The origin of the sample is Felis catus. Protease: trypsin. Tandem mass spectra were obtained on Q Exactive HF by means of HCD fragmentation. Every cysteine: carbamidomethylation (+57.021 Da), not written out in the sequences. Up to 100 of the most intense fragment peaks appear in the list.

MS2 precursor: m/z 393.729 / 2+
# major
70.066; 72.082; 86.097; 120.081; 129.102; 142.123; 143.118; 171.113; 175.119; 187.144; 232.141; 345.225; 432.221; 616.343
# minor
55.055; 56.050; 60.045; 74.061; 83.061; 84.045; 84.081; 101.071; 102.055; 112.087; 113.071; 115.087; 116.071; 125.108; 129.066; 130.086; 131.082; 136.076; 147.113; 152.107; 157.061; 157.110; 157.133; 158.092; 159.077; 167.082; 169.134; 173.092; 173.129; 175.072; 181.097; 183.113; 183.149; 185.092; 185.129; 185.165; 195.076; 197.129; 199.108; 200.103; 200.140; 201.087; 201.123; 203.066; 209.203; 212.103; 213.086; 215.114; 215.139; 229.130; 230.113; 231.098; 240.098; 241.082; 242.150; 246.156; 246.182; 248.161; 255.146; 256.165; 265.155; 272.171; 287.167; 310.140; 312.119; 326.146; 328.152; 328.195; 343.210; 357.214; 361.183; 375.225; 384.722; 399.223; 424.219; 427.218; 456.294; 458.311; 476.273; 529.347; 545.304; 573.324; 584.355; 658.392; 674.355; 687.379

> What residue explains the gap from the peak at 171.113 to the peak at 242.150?
The residue matching the gap of 71.037 is alanine (A), residue mass 71.037.

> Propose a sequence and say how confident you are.
* VAALAEGR	confident, 99%

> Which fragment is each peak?
- 72.082: immonium V
- 86.097: immonium L/I
- 171.113: b2
- 143.118: a2
- 175.119: y1
- 232.141: y2
- 616.343: y6
- 432.221: y4
- 84.045: immonium E-18
- 157.133: int AL-28
- 384.722: prec-18(2+)
- 242.150: b3
- 185.129: int AL
- 158.092: y1-17
- 687.379: y7
- 545.304: y5
- 361.183: y3
- 102.055: immonium E
- 112.087: immonium R-17
- 215.114: y2-17
- 256.165: int AAL
- 201.087: int AE
- 173.092: int AE-28
- 157.110: y1-18

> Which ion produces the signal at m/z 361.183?
The peak at m/z 361.183 comes from y3, that is, the last 3 residues (EGR), charge 1+.